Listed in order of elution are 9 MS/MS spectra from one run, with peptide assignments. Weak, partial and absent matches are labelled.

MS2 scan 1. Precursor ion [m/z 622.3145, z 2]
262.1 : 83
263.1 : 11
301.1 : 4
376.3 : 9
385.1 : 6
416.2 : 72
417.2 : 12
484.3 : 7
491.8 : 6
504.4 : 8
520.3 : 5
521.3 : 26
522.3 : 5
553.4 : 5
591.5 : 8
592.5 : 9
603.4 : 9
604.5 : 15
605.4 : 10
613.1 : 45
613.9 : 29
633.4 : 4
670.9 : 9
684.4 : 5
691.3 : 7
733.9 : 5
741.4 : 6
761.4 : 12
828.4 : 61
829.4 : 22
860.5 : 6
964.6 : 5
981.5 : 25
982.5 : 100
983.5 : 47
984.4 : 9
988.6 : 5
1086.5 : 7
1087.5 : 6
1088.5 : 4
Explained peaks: 262.1 (y2), 521.3 (y5), 691.3 (y7), 828.4 (y8), 301.1 (b1), 416.2 (b2), 553.4 (b3), 982.5 (b8), 491.8 (b8^2), 964.6 (b8-H2O), 613.1 (precursor-H2O^2), 417.2 (b2 isotope), 522.3 (y5 isotope), 829.4 (y8 isotope), 983.5 (b8 isotope)
Interpretation: [TMT6plex]-AN[Deamidated]HGLSGDSR, near certain, 98%
Modifications: a TMT 6/10/11-plex tag on the N-terminus and deamidation on N2
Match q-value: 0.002

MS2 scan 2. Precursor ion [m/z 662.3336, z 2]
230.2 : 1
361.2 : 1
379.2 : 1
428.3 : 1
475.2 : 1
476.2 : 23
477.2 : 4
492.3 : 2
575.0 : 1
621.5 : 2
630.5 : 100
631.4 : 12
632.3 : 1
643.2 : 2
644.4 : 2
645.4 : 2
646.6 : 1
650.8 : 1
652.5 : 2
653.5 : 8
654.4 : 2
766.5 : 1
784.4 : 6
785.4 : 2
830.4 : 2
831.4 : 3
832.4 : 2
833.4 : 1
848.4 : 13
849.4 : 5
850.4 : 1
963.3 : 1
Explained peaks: 848.4 (y7), 476.2 (b2), 832.4 (b5), 830.4 (y7-H2O), 831.4 (y7-NH3), 653.5 (precursor-H2O^2), 477.2 (b2 isotope), 833.4 (b5 isotope), 849.4 (y7 isotope)
Interpretation: [TMT6plex]-MN[Deamidated]QVEM[Oxidation]LGR, near certain, 99%
Modifications: a TMT 6/10/11-plex tag on the N-terminus, deamidation on N2 and oxidation on M6
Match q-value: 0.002
Organism: Synechococcus elongatus

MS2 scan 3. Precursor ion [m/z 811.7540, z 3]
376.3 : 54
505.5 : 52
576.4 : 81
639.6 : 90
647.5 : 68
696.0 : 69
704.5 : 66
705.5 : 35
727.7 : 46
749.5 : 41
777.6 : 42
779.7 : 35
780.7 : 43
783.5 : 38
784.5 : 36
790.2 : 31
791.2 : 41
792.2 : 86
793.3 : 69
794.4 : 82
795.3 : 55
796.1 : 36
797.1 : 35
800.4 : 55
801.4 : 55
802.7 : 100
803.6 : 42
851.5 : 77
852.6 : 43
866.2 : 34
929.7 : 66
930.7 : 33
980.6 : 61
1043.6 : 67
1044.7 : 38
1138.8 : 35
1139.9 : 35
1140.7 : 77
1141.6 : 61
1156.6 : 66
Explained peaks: 376.3 (y1), 505.5 (y2), 576.4 (y3), 704.5 (y4), 851.5 (y5), 980.6 (y6), 1140.7 (y7), 639.6 (y8^2), 696.0 (y9^2), 1043.6 (b8), 1156.6 (b9), 647.5 (b10^2), 727.7 (b11^2), 792.2 (b12^2), 929.7 (b14^2), 705.5 (y4 isotope), 852.6 (y5 isotope), 1044.7 (b8 isotope), 1141.6 (y7 isotope)
Interpretation: [TMT6plex]-SGQP[Oxidation]SVLELHC[Carbamidomethyl]EFQAEK[TMT6plex], likely, 70%

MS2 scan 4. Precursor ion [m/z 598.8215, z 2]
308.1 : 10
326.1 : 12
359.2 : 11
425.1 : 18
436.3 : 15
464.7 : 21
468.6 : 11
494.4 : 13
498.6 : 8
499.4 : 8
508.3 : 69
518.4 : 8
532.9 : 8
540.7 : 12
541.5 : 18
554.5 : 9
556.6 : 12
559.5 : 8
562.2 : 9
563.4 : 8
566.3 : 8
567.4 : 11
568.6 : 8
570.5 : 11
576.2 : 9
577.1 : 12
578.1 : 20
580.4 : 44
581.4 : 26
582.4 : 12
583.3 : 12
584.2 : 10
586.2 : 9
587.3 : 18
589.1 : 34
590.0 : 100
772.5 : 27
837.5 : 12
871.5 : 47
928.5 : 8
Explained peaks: 326.1 (y3), 425.1 (y4), 772.5 (b6), 871.5 (b7), 928.5 (b8), 308.1 (y3-H2O), 590.0 (precursor-H2O^2)
Interpretation: [TMT6plex]-TAAEGLVGSY, likely, 70%

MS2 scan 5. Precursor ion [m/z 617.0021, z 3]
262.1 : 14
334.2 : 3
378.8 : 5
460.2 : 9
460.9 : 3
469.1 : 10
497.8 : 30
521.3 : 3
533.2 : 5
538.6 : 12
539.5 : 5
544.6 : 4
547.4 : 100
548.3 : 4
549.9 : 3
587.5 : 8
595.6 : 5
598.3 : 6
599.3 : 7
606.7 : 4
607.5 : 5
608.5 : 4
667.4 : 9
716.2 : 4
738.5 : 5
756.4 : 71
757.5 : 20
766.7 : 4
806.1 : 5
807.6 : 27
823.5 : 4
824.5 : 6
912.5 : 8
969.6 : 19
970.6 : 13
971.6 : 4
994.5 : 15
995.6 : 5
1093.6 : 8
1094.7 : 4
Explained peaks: 756.4 (y8), 912.5 (y10), 460.2 (b2), 824.5 (b5), 994.5 (b7), 497.8 (b7^2), 1093.6 (b8), 547.4 (b8^2), 738.5 (y8-H2O), 807.6 (b14-H2O^2), 757.5 (y8 isotope), 995.6 (b7 isotope)
Interpretation: [TMT6plex]-ETYNSLGVPIGATVQA, very likely, 90%
Modifications: a TMT 6/10/11-plex tag on the N-terminus
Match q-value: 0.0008
Organism: Synechococcus sp.

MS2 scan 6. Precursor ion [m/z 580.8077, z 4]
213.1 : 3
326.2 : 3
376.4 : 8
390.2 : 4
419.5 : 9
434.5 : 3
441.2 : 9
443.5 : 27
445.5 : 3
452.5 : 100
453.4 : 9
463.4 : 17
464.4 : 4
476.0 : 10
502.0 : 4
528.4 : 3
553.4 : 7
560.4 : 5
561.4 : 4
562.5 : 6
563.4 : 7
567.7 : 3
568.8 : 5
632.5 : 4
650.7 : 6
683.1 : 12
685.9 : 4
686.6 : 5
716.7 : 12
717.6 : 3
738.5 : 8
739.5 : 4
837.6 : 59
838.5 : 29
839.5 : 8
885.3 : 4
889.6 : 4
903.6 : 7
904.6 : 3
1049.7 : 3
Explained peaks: 390.2 (y3), 553.4 (y4), 476.0 (y9^2), 567.7 (y11^2), 716.7 (y14^2), 632.5 (b4), 889.6 (b6), 650.7 (b10^2), 685.9 (b11^2)
Interpretation: [TMT6plex]-ALFAEQPSLIAPGGN[Deamidated]AYTNR, likely, 75%

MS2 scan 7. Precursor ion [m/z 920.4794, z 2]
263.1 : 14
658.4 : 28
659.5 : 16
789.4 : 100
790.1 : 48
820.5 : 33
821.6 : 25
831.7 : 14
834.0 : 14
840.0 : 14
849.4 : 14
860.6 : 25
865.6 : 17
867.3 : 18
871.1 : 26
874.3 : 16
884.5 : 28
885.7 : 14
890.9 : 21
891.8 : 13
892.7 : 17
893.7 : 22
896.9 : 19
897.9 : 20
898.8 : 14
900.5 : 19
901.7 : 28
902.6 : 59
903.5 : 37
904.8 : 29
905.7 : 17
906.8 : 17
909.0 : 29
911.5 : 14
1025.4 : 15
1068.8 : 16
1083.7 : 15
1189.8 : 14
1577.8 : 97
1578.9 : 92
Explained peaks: 263.1 (y2), 860.6 (b6), 1189.8 (b10), 1577.8 (b13), 911.5 (precursor-H2O^2), 1578.9 (b13 isotope)
Interpretation: [TMT6plex]-VVGDLFGSGQM[Oxidation]QLPF, toss-up, 60%

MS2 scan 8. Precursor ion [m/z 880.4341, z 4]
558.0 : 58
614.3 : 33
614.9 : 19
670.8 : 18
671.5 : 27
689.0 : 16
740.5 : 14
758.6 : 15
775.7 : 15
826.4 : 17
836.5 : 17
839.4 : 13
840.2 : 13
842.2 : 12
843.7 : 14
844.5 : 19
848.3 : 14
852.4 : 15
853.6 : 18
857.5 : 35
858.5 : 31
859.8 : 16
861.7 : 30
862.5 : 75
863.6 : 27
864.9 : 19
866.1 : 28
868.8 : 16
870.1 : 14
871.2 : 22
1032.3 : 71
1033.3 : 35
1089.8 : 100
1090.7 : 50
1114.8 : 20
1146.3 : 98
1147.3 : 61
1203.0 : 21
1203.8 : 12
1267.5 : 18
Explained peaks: 1032.3 (y18^2), 1089.8 (y19^2), 1146.3 (y20^2), 1203.0 (y21^2), 1267.5 (y22^2), 671.5 (b4), 758.6 (b5), 857.5 (b6), 1114.8 (b8), 826.4 (y6-NH3), 740.5 (b5-H2O)
Interpretation: [TMT6plex]-QIAESVQEILDPQGVAVVMEATHMC[Carbamidomethyl]M[Oxidation]VMR via the M+1 peak, long shot, 25%; or [TMT6plex]-QIAESVQEILDPQGVAVVMEATHM[Oxidation]C[Carbamidomethyl]MVMR via the M+1 peak, long shot, 20%; or [TMT6plex]-QIAESVQEILDPQGVAVVMEATHMC[Carbamidomethyl]MVM[Oxidation]R via the M+1 peak, long shot, 15%; or [TMT6plex]-QIAESVQEILDPQ[Deamidated]GVAVVMEATHM[Oxidation]C[Carbamidomethyl]MVMR, long shot, 15%

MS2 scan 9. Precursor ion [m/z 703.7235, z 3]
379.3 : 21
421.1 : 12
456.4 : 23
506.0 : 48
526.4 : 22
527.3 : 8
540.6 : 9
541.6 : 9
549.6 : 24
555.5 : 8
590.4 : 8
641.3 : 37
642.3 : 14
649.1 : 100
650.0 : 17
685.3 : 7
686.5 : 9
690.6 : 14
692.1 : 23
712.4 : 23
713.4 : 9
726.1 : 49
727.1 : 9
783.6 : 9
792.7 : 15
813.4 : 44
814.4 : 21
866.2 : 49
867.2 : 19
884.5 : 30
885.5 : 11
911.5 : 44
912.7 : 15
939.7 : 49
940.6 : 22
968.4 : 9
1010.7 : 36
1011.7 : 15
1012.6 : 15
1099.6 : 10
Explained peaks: 379.3 (y3), 526.4 (y4), 641.3 (y5), 712.4 (y6), 813.4 (y7), 884.5 (y8), 1099.6 (y10), 456.4 (b2), 555.5 (b3), 783.6 (b5), 911.5 (b7), 1010.7 (b8), 506.0 (b8^2), 549.6 (b9^2), 649.1 (b11^2), 792.7 (b14^2), 866.2 (b15^2), 939.7 (b16^2), 968.4 (b17^2), 540.6 (b9-H2O^2), 690.6 (b12-H2O^2), 726.1 (b13-H2O^2), 527.3 (y4 isotope), 642.3 (y5 isotope), 713.4 (y6 isotope), 814.4 (y7 isotope), 885.5 (y8 isotope), 912.7 (b7 isotope), 1011.7 (b8 isotope)
Interpretation: [TMT6plex]-LLVLN[Deamidated]GAVSQATADFFGR, very likely, 95%
Modifications: a TMT 6/10/11-plex tag on the N-terminus and deamidation on N5
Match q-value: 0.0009

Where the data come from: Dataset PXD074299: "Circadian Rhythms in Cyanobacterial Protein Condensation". The sample derives from Synechococcus elongatus PCC 7942 = FACHB-805. Sample conditions: strain: PCC 7942; time: dawn; extract: insoluble pellet fraction. Cleavage enzyme: trypsin. Spectra from Orbitrap Fusion Lumos, fragmentation method CID. MS2 resolution: low (0.5 m/z tolerance).